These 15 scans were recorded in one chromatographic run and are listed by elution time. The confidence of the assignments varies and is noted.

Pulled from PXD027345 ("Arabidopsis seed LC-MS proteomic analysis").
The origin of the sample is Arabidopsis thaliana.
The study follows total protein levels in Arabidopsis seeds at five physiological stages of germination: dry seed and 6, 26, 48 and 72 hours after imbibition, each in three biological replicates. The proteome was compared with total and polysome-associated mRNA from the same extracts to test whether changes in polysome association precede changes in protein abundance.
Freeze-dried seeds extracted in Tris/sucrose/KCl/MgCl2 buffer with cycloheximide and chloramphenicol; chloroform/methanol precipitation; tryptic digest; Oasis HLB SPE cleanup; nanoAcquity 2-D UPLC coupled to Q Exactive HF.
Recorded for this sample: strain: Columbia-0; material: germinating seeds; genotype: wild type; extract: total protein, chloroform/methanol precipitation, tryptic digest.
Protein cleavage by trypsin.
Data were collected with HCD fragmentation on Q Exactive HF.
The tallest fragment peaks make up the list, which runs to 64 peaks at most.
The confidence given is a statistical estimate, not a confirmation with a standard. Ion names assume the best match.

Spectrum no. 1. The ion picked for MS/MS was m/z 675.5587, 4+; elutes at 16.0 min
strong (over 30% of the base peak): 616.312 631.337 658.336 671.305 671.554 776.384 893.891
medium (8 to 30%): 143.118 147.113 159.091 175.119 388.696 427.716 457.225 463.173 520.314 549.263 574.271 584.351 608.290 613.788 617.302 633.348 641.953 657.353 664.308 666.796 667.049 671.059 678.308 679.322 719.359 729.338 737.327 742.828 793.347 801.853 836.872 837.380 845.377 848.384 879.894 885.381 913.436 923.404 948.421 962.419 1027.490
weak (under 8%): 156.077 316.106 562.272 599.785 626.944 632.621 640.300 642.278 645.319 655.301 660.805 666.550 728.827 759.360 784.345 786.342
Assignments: 175.12 -> y1 +R; 679.32 -> y4 +YH[+57.0215]F; 776.38 -> y5 +P; 388.70 -> y5++; 913.44 -> y6 +H; 457.23 -> y6++; 1027.49 -> y7 +N; 608.29 -> y9++ +ST; 737.33 -> y11++ +EE; 801.85 -> y12++ +E; 923.40 -> y14++ +GW; 848.38 -> y22+++; 427.72 -> b9++; 549.26 -> b11++ +GW; 613.79 -> b12++ +E; 678.31 -> b13++ +E; 742.83 -> b14++ +E; 786.34 -> b15++ +S; 836.87 -> b16++ +T; 893.89 -> b17++ +N; 962.42 -> b18++ +H; 641.95 -> b18+++; 793.35 -> b21+++ +PYH[+57.0215]; 759.36 -> y5-NH3; 599.79 -> y9-NH3++; 728.83 -> y11-NH3++; 837.38 -> b9-NH3; 885.38 -> b17-NH3++; 671.06 -> parent-H2O++++; 671.31 -> parent-NH3++++; 159.09 -> imm. W; 671.55 -> parent-NH3++++ M+1
Possible sequences:
#1 RRPGGGSGEGWEEESTNHPYH[+57.0215]FR - more likely than not, 70%
Neutral mass: 2698.206 Da

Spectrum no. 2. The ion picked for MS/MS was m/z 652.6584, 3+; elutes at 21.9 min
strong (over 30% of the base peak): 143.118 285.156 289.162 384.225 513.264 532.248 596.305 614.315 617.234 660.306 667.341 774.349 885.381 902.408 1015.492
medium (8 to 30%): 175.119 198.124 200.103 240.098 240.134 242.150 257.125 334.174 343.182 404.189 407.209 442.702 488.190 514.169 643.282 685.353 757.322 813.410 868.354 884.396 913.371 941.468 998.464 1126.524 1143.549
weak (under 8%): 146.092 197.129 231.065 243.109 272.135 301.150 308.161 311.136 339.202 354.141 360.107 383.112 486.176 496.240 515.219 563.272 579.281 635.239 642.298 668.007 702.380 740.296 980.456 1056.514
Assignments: 175.12 -> y1 +R; 289.16 -> y2 +N; 404.19 -> y3 +D; 532.25 -> y4 +Q; 660.31 -> y5 +Q; 774.35 -> y6 +N; 902.41 -> y7 +Q; 1015.49 -> y8 +L; 1143.55 -> y9 +Q; 285.16 -> b2 +[+57.0215]-IN; 384.23 -> b3 +V; 513.26 -> b4 +E; 614.32 -> b5 +T; 685.35 -> b6 +A; 813.41 -> b7 +Q; 941.47 -> b8 +Q; 272.14 -> y2-NH3; 515.22 -> y4-NH3; 642.30 -> y5-H2O; 643.28 -> y5-NH3; 757.32 -> y6-NH3; 884.40 -> y7-H2O; 885.38 -> y7-NH3; 442.70 -> y7-H2O++; 998.46 -> y8-NH3; 1126.52 -> y9-NH3; 563.27 -> y9-H2O++; 496.24 -> b4-NH3; 596.31 -> b5-H2O; 667.34 -> b6-H2O; 143.12 -> a1; 200.10 -> internal AQ; 242.15 -> internal QL; 243.11 -> internal QN; 257.13 -> internal QQ; 301.15 -> internal TAQ
Possible sequences:
#1 [+57.0215]-INVETAQQLQNQQDNR - more likely than not, 75%
Neutral mass: 1954.953 Da

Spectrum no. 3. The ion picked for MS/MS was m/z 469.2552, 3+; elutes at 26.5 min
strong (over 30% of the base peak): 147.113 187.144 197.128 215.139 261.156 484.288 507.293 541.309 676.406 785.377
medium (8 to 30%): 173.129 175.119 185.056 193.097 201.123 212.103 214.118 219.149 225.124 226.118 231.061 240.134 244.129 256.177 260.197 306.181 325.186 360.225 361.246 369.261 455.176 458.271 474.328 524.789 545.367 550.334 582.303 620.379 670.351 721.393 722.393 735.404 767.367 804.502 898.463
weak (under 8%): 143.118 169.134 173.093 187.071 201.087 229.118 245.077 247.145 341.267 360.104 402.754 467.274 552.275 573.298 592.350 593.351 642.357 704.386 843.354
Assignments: 147.11 -> y1 +K; 261.16 -> y2 +N; 360.23 -> y3 +V; 507.29 -> y4 +F; 620.38 -> y5 +L; 735.40 -> y6 +D; 256.18 -> b2 +RV; 369.26 -> b3 +I; 484.29 -> b4 +D; 541.31 -> b5 +G; 670.35 -> b6 +E; 785.38 -> b7 +D; 898.46 -> b8 +L; 244.13 -> y2-NH3; 767.37 -> b7-H2O; 341.27 -> a3; 642.36 -> a6
Possible sequences:
#1 RVIDGEDLFVNK as its M+1 isotope - almost certain, 99%
Molecular formula: C62H101N17O20 | Intensity explained: 35% | Neutral mass: 1404.744 Da (M+1 peak) | Order not fixed by the main ion series: R1-V2

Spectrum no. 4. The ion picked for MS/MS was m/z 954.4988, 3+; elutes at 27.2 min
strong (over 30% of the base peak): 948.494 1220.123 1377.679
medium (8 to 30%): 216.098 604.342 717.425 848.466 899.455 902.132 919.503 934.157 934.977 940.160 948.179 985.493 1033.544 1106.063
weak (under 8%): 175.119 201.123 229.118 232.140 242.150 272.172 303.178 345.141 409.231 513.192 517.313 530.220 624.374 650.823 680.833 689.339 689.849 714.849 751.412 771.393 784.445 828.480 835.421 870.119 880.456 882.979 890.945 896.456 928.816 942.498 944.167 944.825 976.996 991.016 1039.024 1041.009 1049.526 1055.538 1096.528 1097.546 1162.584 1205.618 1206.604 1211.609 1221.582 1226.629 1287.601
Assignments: 175.12 -> y1 +R; 272.17 -> y2 +P; 409.23 -> y3 +H; 751.41 -> y5 +WR; 880.46 -> y6 +E; 1096.53 -> y8 +SE; 1039.02 -> y16++; 784.45 -> b7; 624.37 -> b11++; 882.98 -> b15++; 991.02 -> b17++ +SE; 1055.54 -> b18++ +E; 1226.63 -> b20++ +WR; 948.49 -> parent-NH3+++
Possible sequences:
#1 GPFQVVRPPLRQPYESEEWRHPR as its M+1 isotope - highly likely, 90%
Molecular formula: C130H194N40O34 | Intensity explained: 25% | Neutral mass: 2860.475 Da (M+1 peak) | Order not fixed by the main ion series: G1-R7, P8-R11, Q12-E15, S16-E17, W19-R20

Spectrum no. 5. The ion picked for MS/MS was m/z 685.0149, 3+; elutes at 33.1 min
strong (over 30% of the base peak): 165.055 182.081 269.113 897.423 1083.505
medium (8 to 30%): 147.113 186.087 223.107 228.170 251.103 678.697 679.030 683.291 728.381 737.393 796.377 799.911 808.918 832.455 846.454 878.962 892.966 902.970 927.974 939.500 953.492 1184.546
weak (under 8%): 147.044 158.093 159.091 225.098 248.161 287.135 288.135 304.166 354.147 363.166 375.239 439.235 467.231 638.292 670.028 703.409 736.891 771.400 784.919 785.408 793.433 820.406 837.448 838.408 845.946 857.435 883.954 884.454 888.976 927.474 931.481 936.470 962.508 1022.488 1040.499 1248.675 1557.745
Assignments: 182.08 -> y1 +Y; 269.11 -> y2 +S; 228.17 -> b2 +VK; 375.24 -> b3 +F; 703.41 -> b6 +NTL; 832.46 -> b7 +E; 1248.68 -> b11; 736.89 -> b13++ +HS; 808.92 -> b15++ +SG; 857.44 -> b16++ +P; 892.97 -> b17++ +A; 936.47 -> b18++ +S; 251.10 -> y2-H2O; 728.38 -> b13-NH3++; 771.40 -> b14-H2O++; 799.91 -> b15-H2O++; 883.95 -> b17-H2O++; 884.45 -> b17-NH3++; 927.47 -> b18-H2O++; 927.97 -> b18-NH3++; 225.10 -> internal HS; 363.17 -> internal FNT; 737.39 -> b13++ M+1
Possible sequences:
#1 VKFNTLETTLTHSSGPASY - almost certain, 99%
Molecular formula: C91H141N23O31 | Intensity explained: 45% | Neutral mass: 2052.023 Da | Order not fixed by the main ion series: V1-K2, N4-L6, T8-T11, H12-S13, S14-G15

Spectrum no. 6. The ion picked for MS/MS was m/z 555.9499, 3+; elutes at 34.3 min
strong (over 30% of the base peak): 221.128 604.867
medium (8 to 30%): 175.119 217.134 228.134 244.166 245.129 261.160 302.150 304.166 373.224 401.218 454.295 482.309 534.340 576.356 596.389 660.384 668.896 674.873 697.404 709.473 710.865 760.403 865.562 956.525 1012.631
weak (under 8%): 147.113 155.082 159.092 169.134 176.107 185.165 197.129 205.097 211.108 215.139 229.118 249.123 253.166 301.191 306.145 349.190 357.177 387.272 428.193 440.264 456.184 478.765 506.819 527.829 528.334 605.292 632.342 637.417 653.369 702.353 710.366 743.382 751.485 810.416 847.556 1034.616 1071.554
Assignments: 175.12 -> y1 +R; 387.27 -> y3 +VL; 534.34 -> y4 +F; 697.40 -> y5 +Y
Possible sequences:
#1 MSEKEAYQYFVLR as its M+2 isotope - more likely than not, 65%
Neutral mass: 1664.828 Da (M+2 peak)

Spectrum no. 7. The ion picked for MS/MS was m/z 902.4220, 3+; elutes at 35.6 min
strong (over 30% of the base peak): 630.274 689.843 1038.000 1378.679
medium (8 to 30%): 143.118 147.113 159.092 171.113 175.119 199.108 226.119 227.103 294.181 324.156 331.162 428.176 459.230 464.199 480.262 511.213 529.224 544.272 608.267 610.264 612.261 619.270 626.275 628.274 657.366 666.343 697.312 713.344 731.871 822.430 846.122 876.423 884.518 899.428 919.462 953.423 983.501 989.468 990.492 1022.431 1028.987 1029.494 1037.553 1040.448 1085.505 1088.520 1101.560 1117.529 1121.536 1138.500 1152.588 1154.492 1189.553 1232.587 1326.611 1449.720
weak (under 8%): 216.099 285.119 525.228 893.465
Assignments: 147.11 -> y1 +K; 294.18 -> y2 +F; 480.26 -> y3 +W; 666.34 -> y4 +W; 822.43 -> y6 +GV; 1037.55 -> y8 +SK; 1152.59 -> y9 +D; 1378.68 -> y11 +PE; 689.84 -> y11++; 1449.72 -> y12 +A; 876.42 -> y15++ +SNT; 989.47 -> y17++ +PE; 1038.00 -> y18++ +P; 1088.52 -> y19++ +T; 1189.55 -> y21++ +SD; 199.11 -> b2 +TP; 529.22 -> b5 +QSD; 630.27 -> b6 +T; 953.42 -> b9 +PPE; 1040.45 -> b10 +S; 1154.49 -> b11 +N; 1028.99 -> y18-H2O++; 1029.49 -> y18-NH3++; 511.21 -> b5-H2O; 612.26 -> b6-H2O; 1022.43 -> b10-H2O; 171.11 -> a2; 216.10 -> internal QS; 226.12 -> internal PQ; 227.10 -> internal PE; 324.16 -> internal PPE; 331.16 -> internal DSK; 428.18 -> internal PQSD; 525.23 -> internal PPESN; 626.28 -> internal PQSDTP; 159.09 -> imm. W
Possible sequences:
#1 TPQSDTPPESNTAPEDSKGVWWFK as its M+1 isotope - almost certain, 98%
Molecular formula: C121H174N30O41 | Intensity explained: 67% | Neutral mass: 2704.244 Da (M+1 peak) | Order not fixed by the main ion series: T1-P2, S4-D5, P8-E9, P14-E15, S17-K18, G19-V20

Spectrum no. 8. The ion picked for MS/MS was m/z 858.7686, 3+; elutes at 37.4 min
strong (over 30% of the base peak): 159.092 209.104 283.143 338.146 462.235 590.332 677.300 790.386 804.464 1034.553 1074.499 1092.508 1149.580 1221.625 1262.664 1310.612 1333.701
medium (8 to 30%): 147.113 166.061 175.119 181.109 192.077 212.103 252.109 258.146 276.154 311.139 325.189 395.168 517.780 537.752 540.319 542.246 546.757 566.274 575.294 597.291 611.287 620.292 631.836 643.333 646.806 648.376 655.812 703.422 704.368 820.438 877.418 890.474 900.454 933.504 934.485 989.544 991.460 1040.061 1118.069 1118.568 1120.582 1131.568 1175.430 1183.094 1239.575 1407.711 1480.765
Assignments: 147.11 -> y1 +K; 276.15 -> y2 +E; 462.24 -> y3 +W; 590.33 -> y4 +K; 703.42 -> y5 +L; 804.46 -> y6 +T; 933.50 -> y7 +E; 1034.55 -> y8 +T; 517.78 -> y8++; 1149.58 -> y9 +D; 575.29 -> y9++; 1262.66 -> y10 +L; 631.84 -> y10++; 1333.70 -> y11 +A; 1480.77 -> y12 +F; 1118.07 -> y21++; 209.10 -> b2 +AH; 338.15 -> b3 +E; 395.17 -> b4 +G; 677.30 -> b7 +PGQ; 790.39 -> b8 +L; 877.42 -> b9 +S; 991.46 -> b11 +GG; 1092.51 -> b12 +T; 546.76 -> b12++; 1239.58 -> b13 +F; 620.29 -> b13++; 1310.61 -> b14 +A; 655.81 -> b14++; 258.15 -> y2-H2O; 1131.57 -> y9-H2O; 1074.50 -> b12-H2O; 537.75 -> b12-H2O++; 611.29 -> b13-H2O++; 646.81 -> b14-H2O++; 181.11 -> a2; 212.10 -> internal GPG; 159.09 -> imm. W; 1118.57 -> y21++ M+1
Possible sequences:
#1 AHEGPGQLSGGTFALDTETLKWEK as its M+2 isotope - almost certain, 99%
Molecular formula: C114H174N30O38 | Intensity explained: 71% | Neutral mass: 2573.284 Da (M+2 peak) | Order not fixed by the main ion series: A1-H2, P5-Q7

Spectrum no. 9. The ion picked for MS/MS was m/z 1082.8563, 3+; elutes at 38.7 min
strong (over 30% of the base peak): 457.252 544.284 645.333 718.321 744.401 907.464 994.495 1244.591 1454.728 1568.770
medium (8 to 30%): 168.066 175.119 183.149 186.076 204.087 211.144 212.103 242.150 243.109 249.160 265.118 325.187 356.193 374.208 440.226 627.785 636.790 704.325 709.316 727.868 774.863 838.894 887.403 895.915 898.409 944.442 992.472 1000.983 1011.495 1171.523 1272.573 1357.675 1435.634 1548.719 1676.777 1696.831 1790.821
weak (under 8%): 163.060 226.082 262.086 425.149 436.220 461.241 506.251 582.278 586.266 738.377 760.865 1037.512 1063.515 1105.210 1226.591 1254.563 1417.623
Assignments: 175.12 -> y1 +R; 457.25 -> y4 +PNA; 544.28 -> y5 +S; 645.33 -> y6 +T; 744.40 -> y7 +V; 907.46 -> y8 +Y; 994.50 -> y9 +S; 1244.59 -> y11 +YS; 1357.68 -> y12 +L; 1454.73 -> y13 +P; 727.87 -> y13++; 1568.77 -> y14 +N; 1696.83 -> y15 +Q; 1037.51 -> y18++ +TYI; 738.38 -> b6; 898.41 -> b7 +C[+57.0215]; 1011.50 -> b8 +L; 506.25 -> b8++; 1171.52 -> b9 +C[+57.0215]; 586.27 -> b9++; 1272.57 -> b10 +T; 636.79 -> b10++; 1435.63 -> b11 +Y; 718.32 -> b11++; 1548.72 -> b12 +I; 774.86 -> b12++; 1676.78 -> b13 +Q; 838.89 -> b13++; 1790.82 -> b14 +N; 895.92 -> b14++; 944.44 -> b15++ +P; 1000.98 -> b16++ +L; 440.23 -> y4-NH3; 1063.52 -> y10-H2O; 1226.59 -> y11-H2O; 1254.56 -> b10-H2O; 627.79 -> b10-H2O++; 1417.62 -> b11-H2O; 709.32 -> b11-H2O++; 887.40 -> b14-NH3++; 992.47 -> b16-NH3++; 183.15 -> internal PL-CO; 211.14 -> internal PL; 212.10 -> internal NP; 242.15 -> internal IQ; 243.11 -> internal QN; 262.09 -> internal TC[+57.0215]; 265.12 -> internal TY; 325.19 -> internal NPL; 356.19 -> internal IQN; 374.21 -> internal PLY; 425.15 -> internal C[+57.0215]TY; 461.24 -> internal PLYS
Possible sequences:
#1 LKEHETC[+57.0215]LC[+57.0215]TYIQNPLYSSYVTSPNAR as its M+2 isotope - almost certain, 99%
Molecular formula: C141H218N38O46S2 | Intensity explained: 91% | Neutral mass: 3245.547 Da (M+2 peak) | Order not fixed by the main ion series: L1-T6, Y17-S18, P24-A26

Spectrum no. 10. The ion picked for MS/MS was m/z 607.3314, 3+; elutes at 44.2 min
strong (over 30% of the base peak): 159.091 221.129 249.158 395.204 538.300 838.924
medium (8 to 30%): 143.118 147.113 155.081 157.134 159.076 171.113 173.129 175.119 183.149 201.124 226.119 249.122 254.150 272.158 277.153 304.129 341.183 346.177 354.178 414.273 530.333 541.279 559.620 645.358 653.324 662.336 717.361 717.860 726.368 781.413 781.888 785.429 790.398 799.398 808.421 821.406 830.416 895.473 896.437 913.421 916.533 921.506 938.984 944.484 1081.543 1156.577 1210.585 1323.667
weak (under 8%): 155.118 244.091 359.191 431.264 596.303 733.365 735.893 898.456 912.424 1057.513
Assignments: 147.11 -> y1 +K; 431.26 -> y4 +GNL; 530.33 -> y5 +V; 645.36 -> y6 +D; 808.42 -> y7 +Y; 921.51 -> y8 +I; 171.11 -> b2 +IG; 799.40 -> b8; 898.46 -> b9 +V; 538.30 -> b6-H2O; 653.32 -> b7-H2O; 143.12 -> a2
Possible sequences:
#1 IGGSLQDQVIYDVGNLK as its M+1 isotope - almost certain, 99%
Molecular formula: C80H131N21O27 | Intensity explained: 16% | Neutral mass: 1818.972 Da (M+1 peak) | Order not fixed by the main ion series: I1-G2, G3-Q8, G14-L16

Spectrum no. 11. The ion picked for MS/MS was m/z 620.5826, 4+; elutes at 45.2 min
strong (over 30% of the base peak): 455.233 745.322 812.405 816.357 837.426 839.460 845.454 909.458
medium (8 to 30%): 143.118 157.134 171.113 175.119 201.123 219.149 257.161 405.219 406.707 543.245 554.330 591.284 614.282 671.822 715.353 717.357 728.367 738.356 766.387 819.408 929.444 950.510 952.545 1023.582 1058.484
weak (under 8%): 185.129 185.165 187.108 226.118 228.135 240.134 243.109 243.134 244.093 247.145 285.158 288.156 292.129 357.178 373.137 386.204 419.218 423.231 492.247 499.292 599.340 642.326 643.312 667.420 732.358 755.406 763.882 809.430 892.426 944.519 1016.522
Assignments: 175.12 -> y1 +R; 543.25 -> y4 +C[+57.0215]HA; 614.28 -> y5 +A; 745.32 -> y6 +M; 816.36 -> y7 +A; 929.44 -> y8 +L; 1058.48 -> y9 +E; 643.31 -> y12++ +GGL; 671.82 -> y13++ +G; 728.37 -> y14++ +L; 763.88 -> y15++ +A; 642.33 -> y19+++; 554.33 -> b6; 667.42 -> b7 +I; 839.46 -> b9 +DG; 952.55 -> b10 +L; 1023.58 -> b11 +A; 228.14 -> internal LGG; 285.16 -> internal LGGG; 357.18 -> internal AIDG
Possible sequences:
#1 KPSVAAIDGLALGGGLELAMAC[+57.0215]HAR as its M+1 isotope - almost certain, 99%
Molecular formula: C106H180N32O32S2 | Intensity explained: 34% | Neutral mass: 2478.301 Da (M+1 peak) | Order not fixed by the main ion series: K1-A6, D8-G9, G14-L16, C22-A24

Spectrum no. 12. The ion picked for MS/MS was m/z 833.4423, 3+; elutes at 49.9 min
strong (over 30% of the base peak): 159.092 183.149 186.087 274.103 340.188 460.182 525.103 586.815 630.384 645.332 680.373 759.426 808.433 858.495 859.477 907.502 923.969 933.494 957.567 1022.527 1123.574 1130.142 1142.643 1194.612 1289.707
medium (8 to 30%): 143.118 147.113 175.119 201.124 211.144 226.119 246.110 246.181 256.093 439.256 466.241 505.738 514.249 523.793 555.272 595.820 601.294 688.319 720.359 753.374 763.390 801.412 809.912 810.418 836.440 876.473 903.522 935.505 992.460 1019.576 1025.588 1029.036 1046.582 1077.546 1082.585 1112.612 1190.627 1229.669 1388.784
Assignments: 175.12 -> y1 +R; 466.24 -> y3 +YQ; 680.37 -> y5 +TL; 808.43 -> y6 +Q; 907.50 -> y7 +V; 1022.53 -> y8 +D; 1123.57 -> y9 +T; 1194.61 -> y10 +A; 763.39 -> b6; 876.47 -> b7 +I; 933.49 -> b8 +G; 1046.58 -> b9 +L; 523.79 -> b9++; 1190.63 -> b11 +SG; 595.82 -> b11++; 586.82 -> b11-H2O++; 836.44 -> b16-H2O++
Possible sequences:
#1 IHDHLFIGLSGLATDVQTLYQR as its M+1 isotope - almost certain, 99%
Molecular formula: C113H177N31O33 | Intensity explained: 27% | Neutral mass: 2497.305 Da (M+1 peak) | Order not fixed by the main ion series: I1-F6, S10-G11, T18-L19, Y20-Q21

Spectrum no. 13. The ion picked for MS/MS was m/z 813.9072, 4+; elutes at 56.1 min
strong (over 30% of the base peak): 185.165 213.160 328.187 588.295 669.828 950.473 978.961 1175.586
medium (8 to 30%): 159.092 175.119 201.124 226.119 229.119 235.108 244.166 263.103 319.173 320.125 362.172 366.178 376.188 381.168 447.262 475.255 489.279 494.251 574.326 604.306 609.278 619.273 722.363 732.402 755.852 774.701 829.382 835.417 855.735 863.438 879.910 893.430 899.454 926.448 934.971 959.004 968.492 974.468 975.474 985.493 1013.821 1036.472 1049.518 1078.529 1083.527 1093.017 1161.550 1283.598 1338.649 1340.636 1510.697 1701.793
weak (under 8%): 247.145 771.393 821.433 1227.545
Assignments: 175.12 -> y1 +R; 319.17 -> y3 +GS; 489.28 -> y5 +AV; 604.31 -> y6 +D; 732.40 -> y7 +K; 863.44 -> y8 +M; 950.47 -> y9 +S; 1078.53 -> y10 +Q; 1175.59 -> y11 +P; 588.30 -> y11++; 1338.65 -> y12 +Y; 669.83 -> y12++; 1510.70 -> y14 +GD; 755.85 -> y14++; 829.38 -> y15++ +F; 879.91 -> y16++ +T; 978.96 -> y18++ +PT; 1036.47 -> y19++ +D; 1093.02 -> y20++ +L; 1161.55 -> y21++ +H; 774.70 -> y21+++; 855.74 -> y23+++ +GW; 893.43 -> y24+++ +I; 926.45 -> y25+++ +V; 975.47 -> y26+++ +F; 1013.82 -> y27+++ +D; 213.16 -> b2 +VL; 328.19 -> b3 +D; 475.26 -> b4 +F; 574.33 -> b5 +V; 185.17 -> a2; 447.26 -> a4; 201.12 -> internal LD-CO; 226.12 -> internal PQ; 229.12 -> internal LD; 235.11 -> internal DF-CO; 247.15 -> internal FV; 263.10 -> internal DF; 320.13 -> internal FGD; 362.17 -> internal DFV; 366.18 -> internal HLD; 376.19 -> internal LDF; 381.17 -> internal GWH; 494.25 -> internal IGWH; 619.27 -> internal PTTFGD; 159.09 -> imm. W
Possible sequences:
#1 VLDFVIGWHLDPTTFGDYPQSMKDAVGSR as its M+1 isotope - almost certain, 99%
Molecular formula: C148H219N37O44S | Intensity explained: 82% | Neutral mass: 3251.600 Da (M+1 peak) | Order not fixed by the main ion series: V1-L2, G7-W8, P12-T13, G16-D17, A25-V26, G27-S28

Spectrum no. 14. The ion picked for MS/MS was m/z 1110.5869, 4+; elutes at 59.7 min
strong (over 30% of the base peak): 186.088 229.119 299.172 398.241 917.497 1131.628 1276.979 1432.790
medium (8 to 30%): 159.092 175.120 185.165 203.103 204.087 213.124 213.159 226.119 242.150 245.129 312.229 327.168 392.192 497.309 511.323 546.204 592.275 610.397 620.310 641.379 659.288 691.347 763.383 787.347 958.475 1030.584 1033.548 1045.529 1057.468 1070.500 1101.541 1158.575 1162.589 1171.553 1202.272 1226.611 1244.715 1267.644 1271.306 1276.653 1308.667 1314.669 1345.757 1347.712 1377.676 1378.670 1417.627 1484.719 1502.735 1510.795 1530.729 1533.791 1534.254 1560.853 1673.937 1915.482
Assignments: 175.12 -> y1 +R; 1033.55 -> y10; 1162.59 -> y11 +E; 1377.68 -> y13 +TN; 186.09 -> b2 +GQ; 299.17 -> b3 +L; 398.24 -> b4 +V; 497.31 -> b5 +V; 610.40 -> b6 +I; 242.15 -> internal LAG; 312.23 -> internal LVV; 159.09 -> imm. W; 1378.67 -> y13 M+1
Possible sequences:
#1 GQLVVIPQGFAYVVQSHGNKFEWISFKTNENAMISTLAGR as its M+2 isotope - about even, 60%
#2 GQLVVIPQGFAYVVQSHGNKFEWISFKTN[+0.9840]ENAMISTLAGR as its M+1 isotope - less likely, 20%
A deamidated peptide is hard to tell from a heavier isotope of the unmodified one.
Neutral mass: 4438.318 Da (M+2 peak)

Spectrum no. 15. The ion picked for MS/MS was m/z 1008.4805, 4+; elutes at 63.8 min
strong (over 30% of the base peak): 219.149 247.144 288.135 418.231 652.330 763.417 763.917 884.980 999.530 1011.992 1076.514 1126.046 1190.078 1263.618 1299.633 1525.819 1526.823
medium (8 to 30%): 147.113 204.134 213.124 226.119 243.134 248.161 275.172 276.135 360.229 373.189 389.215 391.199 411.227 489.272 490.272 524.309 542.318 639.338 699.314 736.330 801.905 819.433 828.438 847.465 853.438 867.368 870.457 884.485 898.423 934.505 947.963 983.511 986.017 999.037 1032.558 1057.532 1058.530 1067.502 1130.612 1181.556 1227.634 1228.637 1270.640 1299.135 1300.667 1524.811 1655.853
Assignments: 147.11 -> y1 +K; 248.16 -> y2 +T; 411.23 -> y3 +Y; 524.31 -> y4 +I; 639.34 -> y5 +D; 898.42 -> y15++; 947.96 -> y16++ +V; 1011.99 -> y18++ +GA; 1076.51 -> y19++ +E; 1126.05 -> y20++ +V; 1190.08 -> y21++ +Q; 1263.62 -> y22++ +F; 1299.14 -> y23++ +A; 736.33 -> b7; 1067.50 -> y19-H2O++; 1181.56 -> y21-NH3++; 288.14 -> b3-H2O; 391.20 -> internal TAAF; 1299.63 -> y23++ M+1
Possible sequences:
#1 ASFPEGFM[+15.9949]FGTATAAFQVEGAVNEGC[+57.0215]RGPSLWDIYTK as its M+3 isotope - highly likely, 90%
Molecular formula: C181H263N45O56S2 | Intensity explained: 35% | Neutral mass: 4029.893 Da (M+3 peak) | Order not fixed by the main ion series: A1-F7, M8-A14, G20-A21, N23-W32